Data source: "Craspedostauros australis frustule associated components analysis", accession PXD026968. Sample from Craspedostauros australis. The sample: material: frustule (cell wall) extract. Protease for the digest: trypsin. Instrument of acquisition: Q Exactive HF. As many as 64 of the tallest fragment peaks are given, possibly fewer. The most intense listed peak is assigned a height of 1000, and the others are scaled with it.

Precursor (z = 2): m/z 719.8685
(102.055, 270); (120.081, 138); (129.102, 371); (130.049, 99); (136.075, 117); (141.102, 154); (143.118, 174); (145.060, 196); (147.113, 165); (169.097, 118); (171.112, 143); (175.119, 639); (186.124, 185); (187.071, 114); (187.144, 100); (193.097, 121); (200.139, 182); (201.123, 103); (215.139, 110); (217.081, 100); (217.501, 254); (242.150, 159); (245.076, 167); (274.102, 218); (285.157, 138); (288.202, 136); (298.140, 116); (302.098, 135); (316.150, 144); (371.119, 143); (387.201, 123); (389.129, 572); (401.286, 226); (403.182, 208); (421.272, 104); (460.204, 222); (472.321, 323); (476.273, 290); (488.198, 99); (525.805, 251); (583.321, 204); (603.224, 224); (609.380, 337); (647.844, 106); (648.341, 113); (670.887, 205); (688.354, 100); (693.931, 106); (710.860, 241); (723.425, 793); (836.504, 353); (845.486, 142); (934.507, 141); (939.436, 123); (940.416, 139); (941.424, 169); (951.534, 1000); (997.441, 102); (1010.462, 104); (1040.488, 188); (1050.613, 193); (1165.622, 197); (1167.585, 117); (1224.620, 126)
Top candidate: SGEDVDINHALIR
Match confidence: 99%
Not ruled out: nothing close
Formula: C60H99N19O22 | Monoisotopic mass: 1437.7212 Da | Bonds covered: 11 of 12 | From protein: Helicase C-terminal domain-containing protein (CAUS1442_LOCUS13946, A0A7R9ZRZ1) | Protein's organism: Craspedostauros australis | Neutral mass: 1437.722 Da
Fragment assignments: 175.119 y1, 288.202 y2, 401.286 y3, 472.321 y4, 609.380 y5, 723.425 y6, 836.504 y7, 951.534 y8, 476.273 y8^2+, 1050.613 y9, 525.805 y9^2+, 1165.622 y10, 583.321 y10^2+, 647.844 y11^2+, 145.060 b2, 274.102 b3, 389.129 b4, 488.198 b5, 603.224 b6, 934.507 y8-NH3, 371.119 b4-H2O, 460.204 a5, 710.860 parent-H2O^2+, 187.071 internal GE, 217.081 internal ED-CO, 245.076 internal ED, 302.098 internal GED, 102.055 immonium E, 648.341 y11^2+ M+1